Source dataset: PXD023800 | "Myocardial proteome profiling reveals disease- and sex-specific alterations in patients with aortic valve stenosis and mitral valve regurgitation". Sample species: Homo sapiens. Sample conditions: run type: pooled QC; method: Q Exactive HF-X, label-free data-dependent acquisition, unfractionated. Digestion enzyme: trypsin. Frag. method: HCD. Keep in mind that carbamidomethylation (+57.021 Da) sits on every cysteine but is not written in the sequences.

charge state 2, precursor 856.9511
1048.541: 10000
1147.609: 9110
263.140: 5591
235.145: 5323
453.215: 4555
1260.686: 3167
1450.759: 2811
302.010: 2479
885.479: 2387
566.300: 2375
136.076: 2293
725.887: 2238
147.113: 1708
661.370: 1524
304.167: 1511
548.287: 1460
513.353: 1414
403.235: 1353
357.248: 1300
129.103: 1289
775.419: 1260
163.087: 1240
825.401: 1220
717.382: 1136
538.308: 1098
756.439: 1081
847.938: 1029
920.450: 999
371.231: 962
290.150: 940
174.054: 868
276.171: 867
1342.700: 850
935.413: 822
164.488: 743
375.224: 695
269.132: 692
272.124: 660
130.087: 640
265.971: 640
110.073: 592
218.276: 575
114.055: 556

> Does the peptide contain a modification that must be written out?
Yes, the peptide has oxidation to kynurenine on W3.

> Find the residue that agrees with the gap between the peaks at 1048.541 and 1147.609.
Observed difference: 99.068. Matching residue: valine (V). Residue mass: 99.068.

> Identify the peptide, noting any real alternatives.
YVW(+3.99)LVYEQDRPLK
Match probability: 0.90
Runners-up: -

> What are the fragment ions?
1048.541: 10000 y8
1147.609: 9110 y9
263.140: 5591 b2
235.145: 5323 a2
453.215: 4555 b3
1260.686: 3167 y10
1450.759: 2811 y11
302.010: 2479 n/a
885.479: 2387 y7
566.300: 2375 b4
136.076: 2293 Y immonium
725.887: 2238 y11²⁺
147.113: 1708 y1
661.370: 1524 n/a
304.167: 1511 internal W(+3.99)L
548.287: 1460 b4-H2O
513.353: 1414 y4
403.235: 1353 internal VW(+3.99)L
357.248: 1300 y3
129.103: 1289 y1-H2O
775.419: 1260 y12²⁺
163.087: 1240 n/a
825.401: 1220 n/a
717.382: 1136 y11-NH3²⁺
538.308: 1098 n/a
756.439: 1081 y6
847.938: 1029 precursor-H2O²⁺
920.450: 999 n/a
371.231: 962 n/a
290.150: 940 internal VW(+3.99)
174.054: 868 n/a
276.171: 867 internal W(+3.99)L-CO
1342.700: 850 n/a
935.413: 822 n/a
164.488: 743 n/a
375.224: 695 n/a
269.132: 692 n/a
272.124: 660 n/a
130.087: 640 y1-NH3
265.971: 640 n/a
110.073: 592 n/a
218.276: 575 n/a
114.055: 556 n/a

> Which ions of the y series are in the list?
y1, y3, y4, y6, y7, y8, y9, y10, y11 and y12.